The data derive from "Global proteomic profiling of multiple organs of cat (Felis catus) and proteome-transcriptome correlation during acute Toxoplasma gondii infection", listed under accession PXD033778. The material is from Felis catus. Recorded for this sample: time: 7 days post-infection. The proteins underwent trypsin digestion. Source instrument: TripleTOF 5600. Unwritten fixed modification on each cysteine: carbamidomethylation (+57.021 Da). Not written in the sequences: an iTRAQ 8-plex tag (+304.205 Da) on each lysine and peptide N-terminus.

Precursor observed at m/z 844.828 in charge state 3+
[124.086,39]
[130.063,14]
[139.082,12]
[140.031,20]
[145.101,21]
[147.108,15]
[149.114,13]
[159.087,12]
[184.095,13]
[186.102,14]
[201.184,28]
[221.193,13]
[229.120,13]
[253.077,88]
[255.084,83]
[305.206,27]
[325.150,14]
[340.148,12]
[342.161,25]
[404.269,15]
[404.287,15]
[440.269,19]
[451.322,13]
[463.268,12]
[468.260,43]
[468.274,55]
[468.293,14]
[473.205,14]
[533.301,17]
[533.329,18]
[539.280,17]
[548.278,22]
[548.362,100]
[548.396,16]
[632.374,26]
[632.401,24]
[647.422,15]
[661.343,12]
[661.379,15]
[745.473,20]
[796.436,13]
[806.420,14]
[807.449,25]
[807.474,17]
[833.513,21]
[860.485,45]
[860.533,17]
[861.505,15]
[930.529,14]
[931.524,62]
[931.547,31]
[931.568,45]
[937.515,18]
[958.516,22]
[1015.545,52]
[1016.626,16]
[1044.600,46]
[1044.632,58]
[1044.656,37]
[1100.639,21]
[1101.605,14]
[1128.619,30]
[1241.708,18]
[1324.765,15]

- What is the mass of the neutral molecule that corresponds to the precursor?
  2531.462 Da [(m/z − 1.00728) × 3].

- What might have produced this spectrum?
  1) VEVLDAIPTSGLTVADVPK [0.99]

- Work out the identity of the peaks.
  404.287,b1
451.322,y1
533.329,b2
632.401,b3
745.473,b4
833.513,y5
931.547,b6
1044.632,b7

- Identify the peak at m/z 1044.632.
  m/z 1044.632: b7, the first 7 residues (VEVLDAI), charge 1+.

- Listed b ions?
  b1, b2, b3, b4, b6 and b7.